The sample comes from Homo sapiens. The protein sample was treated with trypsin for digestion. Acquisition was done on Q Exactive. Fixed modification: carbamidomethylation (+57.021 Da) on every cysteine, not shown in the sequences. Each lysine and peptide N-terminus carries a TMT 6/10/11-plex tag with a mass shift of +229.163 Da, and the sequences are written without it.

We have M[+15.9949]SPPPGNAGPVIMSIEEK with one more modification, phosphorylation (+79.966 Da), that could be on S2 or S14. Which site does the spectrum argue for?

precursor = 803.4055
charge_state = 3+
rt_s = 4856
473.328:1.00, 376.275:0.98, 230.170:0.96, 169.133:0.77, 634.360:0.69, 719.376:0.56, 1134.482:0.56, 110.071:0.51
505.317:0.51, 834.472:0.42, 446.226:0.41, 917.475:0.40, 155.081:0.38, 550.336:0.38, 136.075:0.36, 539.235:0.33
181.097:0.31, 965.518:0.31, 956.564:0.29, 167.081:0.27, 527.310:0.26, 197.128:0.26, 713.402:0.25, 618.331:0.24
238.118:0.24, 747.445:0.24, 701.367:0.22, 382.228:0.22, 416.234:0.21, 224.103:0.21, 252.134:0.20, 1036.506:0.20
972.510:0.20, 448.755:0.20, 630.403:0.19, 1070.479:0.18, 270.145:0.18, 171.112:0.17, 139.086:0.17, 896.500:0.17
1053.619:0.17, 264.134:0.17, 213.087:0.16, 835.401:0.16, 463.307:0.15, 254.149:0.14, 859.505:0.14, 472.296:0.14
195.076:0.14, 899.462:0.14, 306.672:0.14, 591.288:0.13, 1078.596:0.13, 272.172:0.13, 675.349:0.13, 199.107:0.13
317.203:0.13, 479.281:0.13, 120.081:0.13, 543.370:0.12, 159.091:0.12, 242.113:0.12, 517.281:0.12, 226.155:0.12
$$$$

With the modification at S2, the peptide reads M[+15.9949]S[+79.9663]PPPGNAGPVIMSIEEK. The evidence from y(5)+ at 834.472, y(6)+ at 965.518 and b(9)+ at 1134.482 fits S2 and not S14.

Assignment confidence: confident
Peaks accounted for: y(1)+ = 376.275, whole tag = 230.170, y(3)+ = 634.360, b(9)+ = 1134.482, y(2)+ = 505.317, y(5)+ = 834.472, b(2)-H3PO4+ = 446.226, y(6)+ = 965.518, y(4)+ = 747.445, internal PPG = 252.134, b(9)-H3PO4+ = 1036.506, b(9)-CH4SO+ = 1070.479, internal GPV = 254.149, y(7)+ = 1078.596